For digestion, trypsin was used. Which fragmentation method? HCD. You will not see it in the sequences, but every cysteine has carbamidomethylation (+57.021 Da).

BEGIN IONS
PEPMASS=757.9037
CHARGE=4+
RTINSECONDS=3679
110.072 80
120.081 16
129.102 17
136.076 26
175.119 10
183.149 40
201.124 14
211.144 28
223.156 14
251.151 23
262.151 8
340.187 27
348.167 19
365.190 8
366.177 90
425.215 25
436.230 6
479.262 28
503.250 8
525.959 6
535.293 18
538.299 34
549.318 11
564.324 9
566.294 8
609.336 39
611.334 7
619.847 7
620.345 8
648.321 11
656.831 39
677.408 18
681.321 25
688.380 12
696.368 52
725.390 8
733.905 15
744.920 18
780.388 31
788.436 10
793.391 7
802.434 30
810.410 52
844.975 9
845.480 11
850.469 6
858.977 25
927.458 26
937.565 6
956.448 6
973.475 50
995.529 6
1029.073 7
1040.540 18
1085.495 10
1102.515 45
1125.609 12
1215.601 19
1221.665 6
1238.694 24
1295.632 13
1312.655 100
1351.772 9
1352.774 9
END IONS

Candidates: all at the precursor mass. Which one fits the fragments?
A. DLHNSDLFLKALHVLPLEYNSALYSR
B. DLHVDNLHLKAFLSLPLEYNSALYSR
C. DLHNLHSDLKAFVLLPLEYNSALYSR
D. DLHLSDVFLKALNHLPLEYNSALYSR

Candidate D: DLHLSDVFLKALNHLPLEYNSALYSR. b and y ions matched: 17 for A, 16 for B, 17 for C and 24 for D.

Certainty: 0.99
Assignments:
175.119  y1
262.151  y2
425.215  y3
538.299  y4
609.336  y5
696.368  y6
810.410  y7
973.475  y8
1102.515  y9
1215.601  y10
1312.655  y11
656.831  y11(2+)
366.177  b3
479.262  b4
566.294  b5
681.321  b6
780.388  b7
927.458  b8
1040.540  b9
620.345  b11(2+)
733.905  b13(2+)
802.434  b14(2+)
535.293  b14(3+)
858.977  b15(2+)
793.391  y7-17
956.448  y8-17
1085.495  y9-17
1295.632  y11-17
648.321  y11-17(2+)
348.167  b3-18
1221.665  b11-18
611.334  b11-18(2+)
725.390  b13-17(2+)
850.469  b15-17(2+)
201.124  a2
183.149  LP-28 internal
211.144  LP internal
223.156  LH-28 internal
251.151  LH internal
340.187  PLE internal
436.230  ALNH internal
503.250  PLEY internal
110.072  H immonium
120.081  F immonium
136.076  Y immonium